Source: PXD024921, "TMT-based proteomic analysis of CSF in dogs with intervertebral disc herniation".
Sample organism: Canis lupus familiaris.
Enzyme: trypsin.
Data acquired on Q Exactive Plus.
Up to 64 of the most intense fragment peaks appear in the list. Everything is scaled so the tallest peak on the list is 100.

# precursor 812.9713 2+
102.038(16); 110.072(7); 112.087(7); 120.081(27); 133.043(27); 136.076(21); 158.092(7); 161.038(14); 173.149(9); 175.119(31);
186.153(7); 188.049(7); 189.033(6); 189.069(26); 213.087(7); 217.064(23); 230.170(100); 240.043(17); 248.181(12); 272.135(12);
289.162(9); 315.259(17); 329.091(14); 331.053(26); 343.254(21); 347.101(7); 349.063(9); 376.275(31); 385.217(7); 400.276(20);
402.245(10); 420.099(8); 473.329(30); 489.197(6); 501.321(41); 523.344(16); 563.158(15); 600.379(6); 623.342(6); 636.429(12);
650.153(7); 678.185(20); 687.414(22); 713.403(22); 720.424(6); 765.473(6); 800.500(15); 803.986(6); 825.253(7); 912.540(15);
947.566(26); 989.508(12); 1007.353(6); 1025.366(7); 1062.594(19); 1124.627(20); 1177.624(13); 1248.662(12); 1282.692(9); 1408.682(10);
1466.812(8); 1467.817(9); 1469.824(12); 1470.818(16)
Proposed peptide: [+229.1629]-LGTPDFELFK[+229.1629]
ID confidence: 99%
Competing matches: none close
Chemical formula: C72[13C]8H123N13[15N]2O20
Calculated mass: 1623.9278 Da
Precursor mass error: +0.2 ppm
Matched intensity: 40%
Backbone bonds with an ion: 8 of 9
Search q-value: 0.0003
Protein: Alpha-1-B glycoprotein (A1BG, A0A8I3MIF9)
Taxon: Canis lupus
Observed mass: 1623.928 Da
Residues whose order the peaks leave open: P4-D5
Peak annotations:
230.170 → tag ion
501.321 → b3
376.275 → y1
473.329 → a3
120.081 → immonium F
713.403 → b5
343.254 → b1
1124.627 → y7
400.276 → b2
315.259 → a1
523.344 → y2
912.540 → y5
636.429 → y3
989.508 → b7
1282.692 → y9
765.473 → y4
489.197 → internal PDFE